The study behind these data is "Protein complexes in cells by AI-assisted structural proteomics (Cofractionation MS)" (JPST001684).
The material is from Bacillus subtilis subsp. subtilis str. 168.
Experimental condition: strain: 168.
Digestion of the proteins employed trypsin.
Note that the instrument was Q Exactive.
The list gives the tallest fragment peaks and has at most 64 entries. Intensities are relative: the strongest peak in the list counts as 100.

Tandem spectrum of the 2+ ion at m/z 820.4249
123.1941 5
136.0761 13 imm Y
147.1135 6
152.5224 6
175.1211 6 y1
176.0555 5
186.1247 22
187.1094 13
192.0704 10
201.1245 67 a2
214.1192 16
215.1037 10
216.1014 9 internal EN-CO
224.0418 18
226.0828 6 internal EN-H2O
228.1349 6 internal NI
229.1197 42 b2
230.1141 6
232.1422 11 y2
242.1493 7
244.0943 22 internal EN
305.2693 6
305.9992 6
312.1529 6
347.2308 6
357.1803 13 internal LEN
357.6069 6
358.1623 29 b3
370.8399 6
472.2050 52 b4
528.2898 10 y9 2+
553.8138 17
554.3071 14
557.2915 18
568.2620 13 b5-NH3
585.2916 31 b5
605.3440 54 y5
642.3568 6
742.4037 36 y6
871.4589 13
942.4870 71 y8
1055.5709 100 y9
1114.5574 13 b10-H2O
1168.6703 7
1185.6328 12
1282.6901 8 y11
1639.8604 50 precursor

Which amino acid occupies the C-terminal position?
The residue is arginine (R).

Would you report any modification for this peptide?
Negative.

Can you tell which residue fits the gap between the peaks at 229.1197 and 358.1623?
Delta = 129.0426; match: glutamate (E) (residue mass 129.0426).

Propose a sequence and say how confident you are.
DLENIIAEHPLYGR [0.99]